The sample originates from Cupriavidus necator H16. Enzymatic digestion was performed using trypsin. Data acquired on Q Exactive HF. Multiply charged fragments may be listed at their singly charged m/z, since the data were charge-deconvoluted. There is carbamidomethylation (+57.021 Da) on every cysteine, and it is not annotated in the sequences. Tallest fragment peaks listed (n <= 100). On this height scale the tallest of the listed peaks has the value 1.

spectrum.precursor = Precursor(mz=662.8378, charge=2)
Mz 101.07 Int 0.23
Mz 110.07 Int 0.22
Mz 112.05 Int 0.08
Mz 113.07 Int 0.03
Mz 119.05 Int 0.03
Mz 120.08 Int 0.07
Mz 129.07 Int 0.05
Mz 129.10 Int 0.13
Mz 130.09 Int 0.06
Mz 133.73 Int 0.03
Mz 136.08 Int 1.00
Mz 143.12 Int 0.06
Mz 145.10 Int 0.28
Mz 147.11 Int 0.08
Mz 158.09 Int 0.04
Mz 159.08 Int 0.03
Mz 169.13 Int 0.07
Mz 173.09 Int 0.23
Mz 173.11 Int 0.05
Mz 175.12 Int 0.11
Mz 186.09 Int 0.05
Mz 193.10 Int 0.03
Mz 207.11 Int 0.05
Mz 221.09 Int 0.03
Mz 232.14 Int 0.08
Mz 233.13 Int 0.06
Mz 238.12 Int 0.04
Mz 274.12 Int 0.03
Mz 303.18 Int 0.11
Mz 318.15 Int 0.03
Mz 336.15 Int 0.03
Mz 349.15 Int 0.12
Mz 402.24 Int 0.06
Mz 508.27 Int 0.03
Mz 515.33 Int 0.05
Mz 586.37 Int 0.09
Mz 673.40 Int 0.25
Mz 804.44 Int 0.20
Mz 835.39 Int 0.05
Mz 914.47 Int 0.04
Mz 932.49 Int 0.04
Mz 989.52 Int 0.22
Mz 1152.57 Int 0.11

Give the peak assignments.
101.07 (imm. Q); 129.07 (AG internal); 136.08 (imm. Y); 145.10 (a(2)); 158.09 (y(1)-NH3); 159.08 (SA internal); 173.09 (b(2)); 175.12 (y(1)); 186.09 (GQ internal); 193.10 (YG-CO internal); 221.09 (YG internal); 232.14 (y(2)); 303.18 (y(3)); 318.15 (b(3)-H2O); 336.15 (b(3)); 349.15 (YGQ internal); 402.24 (y(4)); 515.33 (y(5)); 586.37 (y(6)); 673.40 (y(7)); 804.44 (y(8)); 932.49 (y(9)); 989.52 (y(10)); 1152.57 (y(11))

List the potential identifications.
TAYGQMSALVAGR
Probability correct: 99%

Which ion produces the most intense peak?
The ion imm. Y accounts for m/z 136.08: the immonium ion of tyrosine.